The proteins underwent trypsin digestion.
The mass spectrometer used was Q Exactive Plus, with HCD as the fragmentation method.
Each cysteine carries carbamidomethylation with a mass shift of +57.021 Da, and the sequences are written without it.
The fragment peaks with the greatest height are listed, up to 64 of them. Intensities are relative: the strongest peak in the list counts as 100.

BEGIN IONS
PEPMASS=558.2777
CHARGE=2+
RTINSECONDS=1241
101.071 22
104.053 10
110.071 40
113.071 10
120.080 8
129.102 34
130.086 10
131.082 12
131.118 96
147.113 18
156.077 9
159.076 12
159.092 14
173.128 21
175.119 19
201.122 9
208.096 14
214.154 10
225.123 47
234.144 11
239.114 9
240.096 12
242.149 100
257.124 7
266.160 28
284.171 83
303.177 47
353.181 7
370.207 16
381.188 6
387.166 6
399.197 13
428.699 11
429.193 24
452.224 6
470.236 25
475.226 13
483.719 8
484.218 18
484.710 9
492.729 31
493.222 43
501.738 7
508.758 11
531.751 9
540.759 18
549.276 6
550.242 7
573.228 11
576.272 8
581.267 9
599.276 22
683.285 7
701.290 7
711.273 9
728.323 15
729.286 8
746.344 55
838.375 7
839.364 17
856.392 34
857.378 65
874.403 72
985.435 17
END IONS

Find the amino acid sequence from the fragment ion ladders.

At charge 2+, a precursor m/z of 558.2777 gives a neutral mass of 1114.541 Da.

The y series is read from the C-terminus and starts from water plus a proton (19.018):
y1 147.113: +128.095 = K
y2 284.171: +137.058 = H
y3 399.197: +115.026 = D
y4 470.236: +71.039 = A
y5 599.276: +129.040 = E
y6 746.344: +147.068 = F
y7 874.403: +128.059 = Q
Going from the last y ion to the whole peptide (MH+): 241.15 = tentatively L/I + Q, order unknown

b ladder from the N-terminus, baseline proton = 1.007:
b2 242.149: +241.142 = tentatively L/I + Q, order unknown
b3 370.207: +128.058 = Q

Reading, N- to C-terminus: [241.142 Da]QFEADHK (unresolved stretches are given as masses).

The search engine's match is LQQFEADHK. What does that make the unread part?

LQ accounts for the 241.142 gap (calc. 241.143).
The peptide's calculated mass is 1114.541 Da.

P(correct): 99%
Explained peaks:
242.149	b_2
284.171	y_2
874.403	y_7
857.378	y_7-NH3
746.344	y_6
225.123	b_2-NH3
493.222	y_8-NH3^2+
110.071	immonium H
856.392	y_7-H2O
129.102	y_1-H2O
492.729	y_8-H2O^2+
266.160	y_2-H2O
470.236	y_4
429.193	y_7-NH3^2+
599.276	y_5
101.071	immonium Q
147.113	y_1
985.435	y_8-NH3
370.207	b_3
399.197	y_3
428.699	y_7-H2O^2+
214.154	a_2
130.086	y_1-NH3
581.267	y_5-H2O
120.080	immonium F
257.124	internal QQ
501.738	y_8^2+
353.181	b_3-NH3
452.224	y_4-H2O
381.188	y_3-H2O
549.276	prec-H2O^2+